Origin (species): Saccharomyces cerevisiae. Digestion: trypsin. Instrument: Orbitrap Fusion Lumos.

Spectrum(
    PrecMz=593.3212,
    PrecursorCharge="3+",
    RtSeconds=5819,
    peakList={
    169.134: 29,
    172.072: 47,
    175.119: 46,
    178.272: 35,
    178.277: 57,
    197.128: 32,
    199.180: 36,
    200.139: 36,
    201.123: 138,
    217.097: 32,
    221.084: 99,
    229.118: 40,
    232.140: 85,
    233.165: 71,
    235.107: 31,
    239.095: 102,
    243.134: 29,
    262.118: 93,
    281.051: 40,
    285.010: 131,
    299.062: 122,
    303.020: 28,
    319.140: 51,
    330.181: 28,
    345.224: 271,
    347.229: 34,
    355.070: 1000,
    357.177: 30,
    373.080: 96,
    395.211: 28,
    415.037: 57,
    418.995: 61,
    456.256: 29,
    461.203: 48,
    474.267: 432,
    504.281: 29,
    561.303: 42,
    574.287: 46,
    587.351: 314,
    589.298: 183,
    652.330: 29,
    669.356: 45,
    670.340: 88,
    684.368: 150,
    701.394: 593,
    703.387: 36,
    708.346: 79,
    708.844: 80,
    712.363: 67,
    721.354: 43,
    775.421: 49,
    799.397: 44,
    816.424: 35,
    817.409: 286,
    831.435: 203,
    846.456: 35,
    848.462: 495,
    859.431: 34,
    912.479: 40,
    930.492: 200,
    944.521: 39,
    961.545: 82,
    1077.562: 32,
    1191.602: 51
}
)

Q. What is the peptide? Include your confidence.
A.
1. DIKPTN[Deamidated]FLFNLELGR, probable, 95%

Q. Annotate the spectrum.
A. {"y(1)": 175.119, "a(2)": 201.123, "b(2)": 229.118, "y(2)": 232.140, "internal LE": 243.134, "internal FN": 262.118, "y(3)": 345.224, "internal NLE": 357.177, "y(4)-H2O": 456.256, "internal PTN[Deamidated]F": 461.203, "y(4)": 474.267, "internal PTN[Deamidated]FL": 574.287, "y(5)": 587.351, "b(6)-H2O": 652.330, "b(6)": 670.340, "y(6)-NH3": 684.368, "y(6)": 701.394, "internal PTN[Deamidated]FLF": 721.354, "y(13)++": 775.421, "b(7)-H2O": 799.397, "b(7)": 817.409, "y(7)-NH3": 831.435, "y(7)": 848.462, "b(8)-H2O": 912.479, "b(8)": 930.492, "y(8)-NH3": 944.521, "y(8)": 961.545, "b(9)": 1077.562, "b(10)": 1191.602}

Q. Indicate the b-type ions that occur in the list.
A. b2, b6, b7, b8, b9 and b10.

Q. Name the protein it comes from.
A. Cell division control protein 7 (CDC7, P06243), residues 163 to 177.